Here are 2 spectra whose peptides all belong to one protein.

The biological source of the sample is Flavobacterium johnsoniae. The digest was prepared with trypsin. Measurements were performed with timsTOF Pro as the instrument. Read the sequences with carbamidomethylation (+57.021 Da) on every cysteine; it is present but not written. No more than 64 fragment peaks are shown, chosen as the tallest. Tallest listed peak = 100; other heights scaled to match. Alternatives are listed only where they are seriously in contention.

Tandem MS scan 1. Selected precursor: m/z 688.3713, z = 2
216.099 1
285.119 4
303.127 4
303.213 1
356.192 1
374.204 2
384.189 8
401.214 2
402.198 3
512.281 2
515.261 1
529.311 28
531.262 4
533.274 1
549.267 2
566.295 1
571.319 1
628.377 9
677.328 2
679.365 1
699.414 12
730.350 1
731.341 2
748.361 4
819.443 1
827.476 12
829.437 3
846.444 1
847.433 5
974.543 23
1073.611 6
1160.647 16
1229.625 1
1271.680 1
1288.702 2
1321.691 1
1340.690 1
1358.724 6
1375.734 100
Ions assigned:
- b2, 216.099
- b3-H2O, 285.119
- b3, 303.127
- y2, 303.213
- a4, 374.204
- b4-H2O, 384.189
- b4, 402.198
- y4-NH3, 512.281
- y4, 529.311
- b5-H2O, 531.262
- b5, 549.267
- y5, 628.377
- b6, 677.328
- precursor-H2O++, 679.365
- y6, 699.414
- b7-H2O, 730.350
- b7-NH3, 731.341
- b7, 748.361
- y7, 827.476
- b8, 847.433
- y8, 974.543
- y9, 1073.611
- y10, 1160.647
- b11, 1229.625
- y11-NH3, 1271.680
- y11, 1288.702
- precursor, 1375.734
Proposed peptide: SQSVFQAVPERK
Est. probability: 0.99
Also possible: nothing close

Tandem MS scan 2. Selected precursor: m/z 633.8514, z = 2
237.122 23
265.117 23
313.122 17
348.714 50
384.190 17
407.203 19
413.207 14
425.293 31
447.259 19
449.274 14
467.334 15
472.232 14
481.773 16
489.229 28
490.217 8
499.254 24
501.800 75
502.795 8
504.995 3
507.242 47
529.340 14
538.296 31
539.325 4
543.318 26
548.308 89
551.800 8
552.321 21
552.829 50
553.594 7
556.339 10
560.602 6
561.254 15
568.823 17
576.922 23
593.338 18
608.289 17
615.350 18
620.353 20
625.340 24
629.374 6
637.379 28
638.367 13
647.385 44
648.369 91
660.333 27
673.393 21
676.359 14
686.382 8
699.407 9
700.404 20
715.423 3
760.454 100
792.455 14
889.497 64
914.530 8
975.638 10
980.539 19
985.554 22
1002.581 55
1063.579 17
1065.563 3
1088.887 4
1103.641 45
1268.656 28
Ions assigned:
- a2, 237.122
- b2, 265.117
- y4, 447.259
- b4-H2O, 489.229
- y9++, 501.800
- b4, 507.242
- y10-H2O++, 543.318
- y5, 548.308
- b10-H2O++, 551.800
- y10++, 552.321
- precursor-NH3++, 625.340
- y6-H2O, 629.374
- y6, 647.385
- y7, 760.454
- y8, 889.497
- y9-NH3, 985.554
- y9, 1002.581
- b9, 1063.579
- y10, 1103.641
Proposed peptide: YTLEIVTKDGK
Est. probability: 0.99
Also possible: nothing close

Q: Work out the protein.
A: Hypothetical lipoprotein (Fjoh_1435, A5FK08).

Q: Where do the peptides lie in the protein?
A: SQSVFQAVPERK (94-105), YTLEIVTKDGK (106-116).

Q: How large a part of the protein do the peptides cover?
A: The peptides include 23 of the 391 residues of the protein (6%).